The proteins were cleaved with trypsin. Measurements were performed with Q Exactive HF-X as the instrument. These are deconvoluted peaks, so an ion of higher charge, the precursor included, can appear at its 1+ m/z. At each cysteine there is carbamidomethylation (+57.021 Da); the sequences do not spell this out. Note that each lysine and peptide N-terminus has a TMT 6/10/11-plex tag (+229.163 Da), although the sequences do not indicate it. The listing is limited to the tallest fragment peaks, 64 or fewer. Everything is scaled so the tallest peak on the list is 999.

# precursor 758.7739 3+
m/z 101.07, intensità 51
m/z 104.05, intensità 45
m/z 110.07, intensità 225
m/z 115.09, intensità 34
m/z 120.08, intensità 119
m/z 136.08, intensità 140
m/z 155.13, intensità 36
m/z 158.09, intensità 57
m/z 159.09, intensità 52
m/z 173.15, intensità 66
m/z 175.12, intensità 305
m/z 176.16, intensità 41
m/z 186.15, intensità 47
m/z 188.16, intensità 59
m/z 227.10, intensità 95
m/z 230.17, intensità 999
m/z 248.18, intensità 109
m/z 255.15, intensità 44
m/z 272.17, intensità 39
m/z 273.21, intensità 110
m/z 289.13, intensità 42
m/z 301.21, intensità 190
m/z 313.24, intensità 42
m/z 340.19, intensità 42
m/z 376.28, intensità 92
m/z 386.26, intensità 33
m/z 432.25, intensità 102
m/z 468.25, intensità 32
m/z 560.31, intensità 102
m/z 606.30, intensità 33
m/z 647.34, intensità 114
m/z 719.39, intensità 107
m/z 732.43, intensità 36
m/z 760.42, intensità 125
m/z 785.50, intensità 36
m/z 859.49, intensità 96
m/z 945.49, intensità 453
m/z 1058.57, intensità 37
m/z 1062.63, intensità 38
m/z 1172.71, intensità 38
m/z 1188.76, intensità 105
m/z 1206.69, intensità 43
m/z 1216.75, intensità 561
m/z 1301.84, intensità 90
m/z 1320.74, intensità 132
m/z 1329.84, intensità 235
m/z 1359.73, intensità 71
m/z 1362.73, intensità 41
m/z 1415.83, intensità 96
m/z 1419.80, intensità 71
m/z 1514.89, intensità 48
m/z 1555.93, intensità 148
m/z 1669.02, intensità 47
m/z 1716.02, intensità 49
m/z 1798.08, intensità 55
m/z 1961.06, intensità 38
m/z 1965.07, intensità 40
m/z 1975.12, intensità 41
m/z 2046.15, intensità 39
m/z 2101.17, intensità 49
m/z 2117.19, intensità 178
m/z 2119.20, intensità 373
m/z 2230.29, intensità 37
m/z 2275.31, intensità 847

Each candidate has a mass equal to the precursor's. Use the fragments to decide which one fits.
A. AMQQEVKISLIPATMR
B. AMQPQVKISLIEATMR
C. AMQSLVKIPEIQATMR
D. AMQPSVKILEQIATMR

Option C, AMQSLVKIPEIQATMR. Matched b and y ions by option: 4 for A, 4 for B, 17 for C and 6 for D.

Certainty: 99%
Assignments: 230.17: whole tag, 1216.75: b7, 945.49: y8, 175.12: y1, 1329.84: b8, 301.21: b1, 1555.93: b10, 760.42: b5, 647.34: b4, 273.21: a1, 719.39: y6, 1188.76: a7, 432.25: b2, 560.31: b3, 1415.83: y10, 859.49: b6, 1301.84: a8, 158.09: y1-NH3, 101.07: Q immonium, 1514.89: y11, 1669.02: b11, 104.05: M immonium, 340.19: int. IPE, 289.13: y2-NH3, 1058.57: y9, 732.43: a5, 606.30: y5, 468.25: int. PEIQ